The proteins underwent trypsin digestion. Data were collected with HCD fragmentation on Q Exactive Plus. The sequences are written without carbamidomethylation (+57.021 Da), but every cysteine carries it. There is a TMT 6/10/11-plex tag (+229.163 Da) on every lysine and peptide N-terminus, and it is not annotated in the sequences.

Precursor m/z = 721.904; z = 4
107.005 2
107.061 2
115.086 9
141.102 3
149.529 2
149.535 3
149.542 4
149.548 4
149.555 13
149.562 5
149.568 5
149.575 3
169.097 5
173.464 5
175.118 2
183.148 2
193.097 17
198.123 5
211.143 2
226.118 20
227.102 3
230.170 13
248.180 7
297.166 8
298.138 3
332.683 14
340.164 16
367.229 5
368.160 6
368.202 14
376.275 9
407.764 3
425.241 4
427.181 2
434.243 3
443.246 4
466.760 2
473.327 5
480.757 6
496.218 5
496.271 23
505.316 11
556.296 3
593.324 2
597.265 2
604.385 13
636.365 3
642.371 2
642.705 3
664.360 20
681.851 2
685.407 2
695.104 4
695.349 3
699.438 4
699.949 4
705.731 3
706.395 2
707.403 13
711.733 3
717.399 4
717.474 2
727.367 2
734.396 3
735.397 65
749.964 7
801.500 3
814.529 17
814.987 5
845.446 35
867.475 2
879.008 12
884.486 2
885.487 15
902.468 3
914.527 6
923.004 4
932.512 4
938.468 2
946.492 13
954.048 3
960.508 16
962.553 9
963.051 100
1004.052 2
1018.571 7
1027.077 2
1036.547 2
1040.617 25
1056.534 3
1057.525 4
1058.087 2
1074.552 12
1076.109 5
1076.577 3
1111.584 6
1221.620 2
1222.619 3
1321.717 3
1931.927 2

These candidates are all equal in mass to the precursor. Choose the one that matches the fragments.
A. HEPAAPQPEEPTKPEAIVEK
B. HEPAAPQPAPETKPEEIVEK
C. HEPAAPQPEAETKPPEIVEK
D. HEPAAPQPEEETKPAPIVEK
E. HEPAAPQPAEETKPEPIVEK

Option E: HEPAAPQPAEETKPEPIVEK.

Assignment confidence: 0.99
Peak labels: int. PA-CO (141.102); int. PA (169.097); int. PI-CO (183.148); int. PQ-CO (198.123); int. PI (211.143); int. PQ (226.118); int. EP (227.102); whole tag (230.170); b3++ (297.166); int. EPA (298.138); b4++ (332.683); b1 (367.229); b5++ (368.202); y1 (376.275); y5++ (407.764); int. PAEE (427.181); b7++ (480.757); b2 (496.271); y2 (505.316); b9-NH3++ (556.296); b3 (593.324); y3 (604.385); a4 (636.365); y13+++ (642.371); y13+++ 13C (642.705); b4 (664.360); int. ETKP (685.407); y8++ (699.438); a5 (707.403); y15+++ (717.399); y4 (717.474); b5 (735.397); y9++ (749.964); y5 (814.529); y11++ (879.008); int. PAEETK (885.487); y12++ (914.527); b13++ (923.004); a7 (932.512); y13-H2O++ (954.048); b7 (960.508); y13++ (963.051); y14-NH3++ (1018.571); y14++ (1027.077); y7 (1040.617)